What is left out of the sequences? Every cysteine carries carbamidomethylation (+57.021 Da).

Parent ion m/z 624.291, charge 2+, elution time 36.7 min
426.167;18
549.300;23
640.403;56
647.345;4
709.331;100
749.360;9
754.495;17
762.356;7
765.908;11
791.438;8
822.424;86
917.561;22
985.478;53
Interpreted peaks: y5 at 549.300, y6 +C at 709.331, y8 +YI at 985.478, b3 +DFY at 426.167
Candidate peptides: {"DFYICSLSSR": 0.90}
Modified residues: only the fixed ones; Calculated monoisotopic mass: 1246.5652 Da; Matched intensity: 47%; Cleavages seen: 4 of 9; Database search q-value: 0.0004; Observed mass: 1246.567 Da

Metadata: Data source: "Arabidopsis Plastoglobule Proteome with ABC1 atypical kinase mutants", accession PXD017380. The sample originates from Arabidopsis thaliana. Conditions of this sample: strain: Col-0; time: 2.5 weeks growth; medium: soil, 16 hour photoperiod. The protease here was trypsin. The mass spectrometer used for acquisition was Q Exactive.